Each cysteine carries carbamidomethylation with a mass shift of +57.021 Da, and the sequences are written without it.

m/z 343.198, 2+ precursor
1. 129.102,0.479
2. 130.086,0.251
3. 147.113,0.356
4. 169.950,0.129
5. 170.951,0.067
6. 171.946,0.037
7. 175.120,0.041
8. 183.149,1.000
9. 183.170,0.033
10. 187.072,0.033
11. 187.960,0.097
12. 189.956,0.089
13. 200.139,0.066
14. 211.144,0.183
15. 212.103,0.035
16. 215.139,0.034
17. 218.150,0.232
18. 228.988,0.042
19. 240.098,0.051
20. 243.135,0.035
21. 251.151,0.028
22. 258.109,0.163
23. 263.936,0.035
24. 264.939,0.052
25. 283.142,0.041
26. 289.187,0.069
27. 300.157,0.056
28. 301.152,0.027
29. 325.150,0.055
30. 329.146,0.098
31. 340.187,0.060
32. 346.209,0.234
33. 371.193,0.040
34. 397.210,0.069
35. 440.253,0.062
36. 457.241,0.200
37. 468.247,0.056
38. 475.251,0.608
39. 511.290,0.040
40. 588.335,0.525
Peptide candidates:
  PIEGAAK (0.99)
Mods: none
Chemical formula: C30H52N8O10
Bond coverage: 6 of 6
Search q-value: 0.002
Precursor neutral mass: 684.381 Da
Order not shown by the fragments: none
Annotated peaks: y1+ 147.113, y2+ 218.150, y3+ 289.187, y4+ 346.209, y5+ 475.251, y6+ 588.335, b2+ 211.144, b3+ 340.187, b4+ 397.210, b5+ 468.247, y1-H2O+ 129.102, y1-NH3+ 130.086, y2-H2O+ 200.139, y5-H2O+ 457.241, a2+ 183.149, a5+ 440.253, internal EG 187.072, internal IE-CO 215.139, internal EGA-H2O 240.098, internal IE 243.135, internal EGA 258.109, internal IEG 300.157, internal EGAA 329.146, internal IEGA 371.193

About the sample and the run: The sample: organism: Metallosphaera javensis; material: whole cells; treatment: none (host monoculture). Protein digestion was performed with trypsin. The measurements used Orbitrap Exploris 480 as the mass spectrometer and HCD for fragmentation.